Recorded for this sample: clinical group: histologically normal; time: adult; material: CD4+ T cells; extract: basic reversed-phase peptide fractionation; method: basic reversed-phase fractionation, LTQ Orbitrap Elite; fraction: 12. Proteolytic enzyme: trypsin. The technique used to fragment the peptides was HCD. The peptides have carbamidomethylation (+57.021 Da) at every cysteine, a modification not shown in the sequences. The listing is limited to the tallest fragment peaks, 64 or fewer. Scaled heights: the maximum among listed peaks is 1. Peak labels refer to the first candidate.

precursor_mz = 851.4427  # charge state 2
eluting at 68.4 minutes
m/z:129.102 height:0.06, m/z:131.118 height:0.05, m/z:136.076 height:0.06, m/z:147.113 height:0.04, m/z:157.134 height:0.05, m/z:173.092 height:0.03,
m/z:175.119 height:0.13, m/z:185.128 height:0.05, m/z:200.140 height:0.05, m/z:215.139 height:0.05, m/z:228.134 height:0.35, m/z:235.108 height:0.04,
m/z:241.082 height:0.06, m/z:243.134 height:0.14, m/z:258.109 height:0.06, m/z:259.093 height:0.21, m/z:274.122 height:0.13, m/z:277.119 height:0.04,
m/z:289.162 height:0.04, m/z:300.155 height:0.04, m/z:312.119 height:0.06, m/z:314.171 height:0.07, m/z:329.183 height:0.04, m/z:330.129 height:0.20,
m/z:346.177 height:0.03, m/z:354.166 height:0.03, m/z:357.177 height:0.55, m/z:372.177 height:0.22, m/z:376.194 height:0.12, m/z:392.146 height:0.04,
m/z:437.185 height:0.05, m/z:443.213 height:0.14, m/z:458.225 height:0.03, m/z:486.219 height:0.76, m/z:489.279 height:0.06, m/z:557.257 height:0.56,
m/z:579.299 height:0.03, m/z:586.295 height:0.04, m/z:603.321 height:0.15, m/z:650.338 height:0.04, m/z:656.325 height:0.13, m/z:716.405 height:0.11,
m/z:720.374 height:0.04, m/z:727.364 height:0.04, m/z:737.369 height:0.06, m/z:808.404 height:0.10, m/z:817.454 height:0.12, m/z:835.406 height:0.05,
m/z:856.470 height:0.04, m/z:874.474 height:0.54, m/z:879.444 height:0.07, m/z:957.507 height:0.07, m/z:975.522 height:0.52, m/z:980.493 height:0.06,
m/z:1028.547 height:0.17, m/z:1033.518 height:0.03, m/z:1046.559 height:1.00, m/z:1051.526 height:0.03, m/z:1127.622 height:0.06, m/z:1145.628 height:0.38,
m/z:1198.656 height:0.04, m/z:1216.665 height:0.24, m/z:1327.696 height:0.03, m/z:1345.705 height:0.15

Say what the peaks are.
175.119: y(1) +R, 289.162: y(2) +N, 376.194: y(3) +S, 489.279: y(4) +L, 603.321: y(5) +N, 716.405: y(6) +L, 817.454: y(7) +T, 874.474: y(8) +G, 975.522: y(9) +T, 1046.559: y(10) +A, 1145.628: y(11) +V, 1216.665: y(12) +A, 1345.705: y(13) +E, 228.134: b(2) +[+43.0058]-AL, 357.177: b(3) +E, 486.219: b(4) +E, 557.257: b(5) +A, 656.325: b(6) +V, 727.364: b(7) +A, 586.295: y(5)-17, 856.470: y(8)-18, 957.507: y(9)-18, 1028.547: y(10)-18, 1127.622: y(11)-18, 1198.656: y(12)-18, 1327.696: y(13)-18, 200.140: a(2), 329.183: a(3), 458.225: a(4), 173.092: int(AT), 215.139: int(TL), 241.082: int(EE-18), 243.134: int(LE), 259.093: int(EE), 300.155: int(EAV), 312.119: int(EEA-18), 330.129: int(EEA), 354.166: int(LEE-18), 372.177: int(LEE), 443.213: int(LEEA)

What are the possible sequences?
* [+43.0058]-ALEEAVATGTLNLSNR: secure, 99%